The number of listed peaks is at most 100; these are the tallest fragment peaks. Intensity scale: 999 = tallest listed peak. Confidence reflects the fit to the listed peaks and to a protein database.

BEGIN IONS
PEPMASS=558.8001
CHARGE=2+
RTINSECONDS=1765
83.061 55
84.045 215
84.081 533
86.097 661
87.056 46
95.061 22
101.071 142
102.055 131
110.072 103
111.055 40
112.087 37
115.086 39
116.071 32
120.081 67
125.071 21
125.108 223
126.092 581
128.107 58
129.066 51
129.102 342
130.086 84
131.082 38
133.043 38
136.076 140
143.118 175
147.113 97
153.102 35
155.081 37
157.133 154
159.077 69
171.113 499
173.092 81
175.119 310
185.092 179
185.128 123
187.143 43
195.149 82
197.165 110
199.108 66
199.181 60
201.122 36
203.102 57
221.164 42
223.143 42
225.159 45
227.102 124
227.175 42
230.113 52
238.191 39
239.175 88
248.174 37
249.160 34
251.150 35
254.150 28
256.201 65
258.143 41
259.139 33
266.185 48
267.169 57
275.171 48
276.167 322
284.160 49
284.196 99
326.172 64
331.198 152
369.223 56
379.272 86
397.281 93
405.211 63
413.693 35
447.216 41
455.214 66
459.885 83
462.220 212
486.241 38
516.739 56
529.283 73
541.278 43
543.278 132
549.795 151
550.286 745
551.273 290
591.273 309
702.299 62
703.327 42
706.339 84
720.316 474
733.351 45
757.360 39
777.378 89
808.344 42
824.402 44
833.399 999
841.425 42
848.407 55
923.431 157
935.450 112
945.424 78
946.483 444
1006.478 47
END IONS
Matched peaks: 84.05 is immonium E-H2O; 84.08 is immonium K-NH3; 86.10 is immonium L/I; 102.06 is immonium E; 112.09 is immonium R-NH3; 143.12 is a1; 171.11 is b1; 175.12 is y1; 199.18 is int(LL-CO); 227.18 is int(LL); 256.20 is a2; 259.14 is y2-NH3; 266.19 is b2-H2O; 267.17 is b2-NH3; 276.17 is y2; 284.20 is b2; 379.27 is b3-H2O; 397.28 is b3; 405.21 is y3; 549.80 is precursor-H2O 2+; 550.29 is precursor-NH3 2+; 591.27 is y5; 702.30 is y6-H2O; 720.32 is y6; 824.40 is b7-NH3; 833.40 is y7; 841.43 is b7; 946.48 is y8
Peptide: (ac)-KLLEGEETR (0.90)
Calculated mass: 1115.5823 Da
Error: +3.0 ppm
Share of listed intensity explained: 53%
Measured neutral mass: 1115.586 Da
Order not fixed by the main ion series: G5-E6

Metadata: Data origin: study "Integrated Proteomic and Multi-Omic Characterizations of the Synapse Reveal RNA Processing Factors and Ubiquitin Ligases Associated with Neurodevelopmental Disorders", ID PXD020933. Species listed for the study: Homo sapiens and Mus musculus. Recorded for this sample: strain: hiPSC-derived induced neurons; material: induced neurons; time: 3 weeks; extract: postsynaptic density fraction. Digestion of the proteins employed trypsin. Spectra were acquired by HCD fragmentation; the instrument was Q Exactive.